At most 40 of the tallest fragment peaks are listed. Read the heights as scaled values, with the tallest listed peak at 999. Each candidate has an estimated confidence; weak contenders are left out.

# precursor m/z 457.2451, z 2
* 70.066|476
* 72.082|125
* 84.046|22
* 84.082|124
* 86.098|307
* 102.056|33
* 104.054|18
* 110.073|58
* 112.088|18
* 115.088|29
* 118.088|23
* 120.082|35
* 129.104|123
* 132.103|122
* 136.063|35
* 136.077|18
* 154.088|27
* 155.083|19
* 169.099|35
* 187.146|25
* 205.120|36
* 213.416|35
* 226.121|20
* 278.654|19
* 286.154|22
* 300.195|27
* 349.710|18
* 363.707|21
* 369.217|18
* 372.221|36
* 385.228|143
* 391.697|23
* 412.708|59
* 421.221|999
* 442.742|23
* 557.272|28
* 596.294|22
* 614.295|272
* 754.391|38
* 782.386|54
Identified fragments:
132.103 y1
300.195 y3
286.154 b2
557.272 b5
614.295 b6
782.386 b8
391.697 b8++
754.391 a8
226.121 internal-AGP
70.066 imm P
84.046 imm E-H2O
86.098 imm L/I
102.056 imm E
112.088 imm R-NH3
Best hit: REEAAGPAL [99%]
Mods: none; Calculated monoisotopic mass: 912.4665 Da; Precursor mass error: +10.0 ppm; Matched intensity: 41%; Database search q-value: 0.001; From protein: 1-phosphatidylinositol 4,5-bisphosphate phosphodiesterase delta-1 (PLCD1, P51178); Position in protein: 242-250; Order taken from the database: R1-E2, E3-A5, P7-A8

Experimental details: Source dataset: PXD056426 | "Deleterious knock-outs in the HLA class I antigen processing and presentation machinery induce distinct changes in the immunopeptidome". Origin (species): Homo sapiens. Sample conditions: strain: HAP1; material: cultured cells; extract: HLA class I immunopeptides (W6/32 immunoprecipitation). Digestion: none; peptides measured without protease treatment. Instrument = Q Exactive HF; fragmentation = HCD.